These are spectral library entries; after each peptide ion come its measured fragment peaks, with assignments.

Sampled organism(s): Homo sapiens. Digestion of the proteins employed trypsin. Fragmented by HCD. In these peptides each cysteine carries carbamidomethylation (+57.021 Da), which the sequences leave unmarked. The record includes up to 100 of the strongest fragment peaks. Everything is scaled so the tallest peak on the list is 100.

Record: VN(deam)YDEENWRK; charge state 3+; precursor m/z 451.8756
101.0713 6
102.0552 25 immonium E
104.0531 9
110.0714 17
118.0324 5
119.0494 4
120.0808 31
129.0649 4
129.1022 33 y1-H2O
130.0495 4
130.0651 7
130.0861 9 y1-NH3
133.0609 6
136.0755 100 immonium Y
137.1161 21
141.0650 5
143.1176 3
146.0596 5
147.0436 3
147.1126 15 y1
152.0704 5
155.1272 6
156.0764 3
157.0965 4
157.1334 3
159.0759 8
159.0910 6 immonium W
169.0965 3
173.1283 5
175.1190 5
185.0921 2
185.1275 6
187.0709 5
187.1074 4 a2
187.1439 5
193.0966 2
197.1275 2
199.0709 5
199.1798 14
201.1230 7
204.1347 2
205.0966 3
213.0861 4
215.1037 7 b2
215.1376 8
217.0807 8
227.1747 4
233.0928 5
240.1335 3
241.0809 3
243.1333 4
245.0760 6
249.1595 22
251.1021 51
261.0873 2
277.1545 4
279.0969 13
303.2137 6 y2
312.1550 3
315.6997 3
373.6931 3
386.2242 3
394.1220 10 int N(deam)YD
422.2079 7 y6-H2O(2+)
430.2324 5
431.2146 9 y6(2+)
431.2678 2
450.2465 3
462.2126 4
473.7504 6
474.2587 5
475.2283 2
488.7269 19 y7(2+)
489.2935 5 y3
528.2399 4
529.2670 12
531.7611 2
538.2745 19
550.2581 2
560.3129 4
563.7620 11
569.9490 3
570.2583 26 y8(2+)
586.3031 2 y4-NH3
594.8149 8
603.3372 12 y4
613.3624 3
618.7686 7 y9-H2O(2+)
619.2627 11 y9-NH3(2+)
620.3079 7
627.7717 79 y9(2+)
630.3914 7
732.3796 13 y5
733.3682 4
746.3776 11
848.3445 2
861.4191 10 y6
946.4925 4
959.4158 3 y7-NH3
976.4457 23 y7
Chance of being right: 0.99

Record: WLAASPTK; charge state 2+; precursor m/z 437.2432
111.1528 1
129.1019 9 y1-H2O
130.0644 12
130.0858 5 y1-NH3
132.0804 15
144.0803 3
147.1122 9 y1
158.0949 1
159.0910 40 immonium W
160.0751 2
168.0806 2
170.0593 47
170.9877 1
171.1125 1 int PT-CO
181.7798 1
187.0860 9
187.1435 3
188.7275 1
196.0759 1
196.1095 2
198.1266 2
199.1071 7 int PT
200.1427 17
210.1269 7
210.9503 2
212.1393 2
212.9467 2
213.1372 1
217.1167 2
227.1533 11
230.1480 1 y2-H2O
238.1199 2
248.1606 10 y2
248.1819 1
255.1481 66
258.1435 1
272.1746 58 a2
283.1425 10
286.1385 1 int SPT
300.1702 10 b2
326.1843 6
327.2003 11 y3-H2O
327.4477 1
330.6936 2
341.2119 2
345.2119 55 y3
354.1788 3
371.2062 2 b3
410.2021 2
414.2318 2 y4-H2O
428.7275 5 parent-NH3(2+)
432.2437 17 y4
485.2675 6 y5-H2O
503.2800 16 y5
512.2498 3
533.0713 2
556.3058 8 y6-H2O
574.3170 100 y6
660.3830 5
669.3896 3 y7-H2O
687.3998 42 y7
Chance of being right: 0.99